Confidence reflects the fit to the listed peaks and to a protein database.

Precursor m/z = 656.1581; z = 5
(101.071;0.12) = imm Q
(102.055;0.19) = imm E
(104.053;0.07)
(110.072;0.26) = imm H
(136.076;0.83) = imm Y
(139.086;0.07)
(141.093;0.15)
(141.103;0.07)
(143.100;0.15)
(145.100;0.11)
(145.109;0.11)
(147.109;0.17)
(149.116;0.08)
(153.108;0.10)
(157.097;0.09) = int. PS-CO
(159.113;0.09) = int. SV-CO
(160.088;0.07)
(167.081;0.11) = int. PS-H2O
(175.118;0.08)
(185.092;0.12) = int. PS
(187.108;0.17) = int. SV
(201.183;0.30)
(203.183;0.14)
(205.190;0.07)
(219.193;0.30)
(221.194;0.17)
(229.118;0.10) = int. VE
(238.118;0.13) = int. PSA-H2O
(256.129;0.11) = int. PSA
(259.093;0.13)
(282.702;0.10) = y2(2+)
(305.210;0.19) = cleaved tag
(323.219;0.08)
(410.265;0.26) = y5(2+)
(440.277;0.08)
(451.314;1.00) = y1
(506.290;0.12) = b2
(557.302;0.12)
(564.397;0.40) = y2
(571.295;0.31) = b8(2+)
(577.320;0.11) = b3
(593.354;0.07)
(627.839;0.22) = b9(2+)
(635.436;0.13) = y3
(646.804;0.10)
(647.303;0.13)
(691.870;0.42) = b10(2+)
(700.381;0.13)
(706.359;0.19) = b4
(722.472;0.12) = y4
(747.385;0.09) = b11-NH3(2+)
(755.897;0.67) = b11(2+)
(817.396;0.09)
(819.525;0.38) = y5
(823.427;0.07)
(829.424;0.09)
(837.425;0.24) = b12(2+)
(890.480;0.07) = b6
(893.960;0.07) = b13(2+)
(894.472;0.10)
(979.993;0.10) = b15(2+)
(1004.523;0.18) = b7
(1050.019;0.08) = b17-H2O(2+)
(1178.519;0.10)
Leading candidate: (itraq8)-SNAEIANHLQQYLGDASVELPSALK(itraq8) (confidence 99%)
Modifications: an iTRAQ 8-plex tag on the N-terminus and an iTRAQ 8-plex tag on K25; Chemical formula: C130[13C]14H234N38[15N]2O46; Theoretical neutral mass: 3275.7611 Da; Error: -2.1 ppm; Matched intensity: 69%; Backbone bonds with an ion: 17 of 24; From protein: L-glutamate gamma-semialdehyde dehydrogenase (putA, B0JY14); Residues: 72-96; Taxon: Microcystis aeruginosa; Precursor neutral mass: 3275.754 Da; Residues the ladder does not order: S1-N2, I5-A6, G14-D15, A16-L20

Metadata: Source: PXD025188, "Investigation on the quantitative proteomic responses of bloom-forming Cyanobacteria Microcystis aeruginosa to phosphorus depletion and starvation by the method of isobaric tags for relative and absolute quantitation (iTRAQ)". The origin of the sample is Microcystis aeruginosa. Cells ground in liquid nitrogen, TCA/acetone precipitation, SDT lysis, FASP trypsin digestion, 8-plex iTRAQ labelling, pooled, SCX fractionation into 15 fractions, C18 nanoLC-MS/MS (60 min) on Q Exactive, positive mode, top-10 HCD. Sample details: strain: FACHB-905; material: cells; medium: BG-11 with varied phosphorus; time: 7 days; mixed conditions: phosphorus 5.4 mg/L (2 replicates), 0.054 mg/L (3 replicates), 0 mg/L (3 replicates); fraction: SCX fraction 10. Protein cleavage by trypsin. Fragmentation by HCD; spectra measured on Q Exactive HF.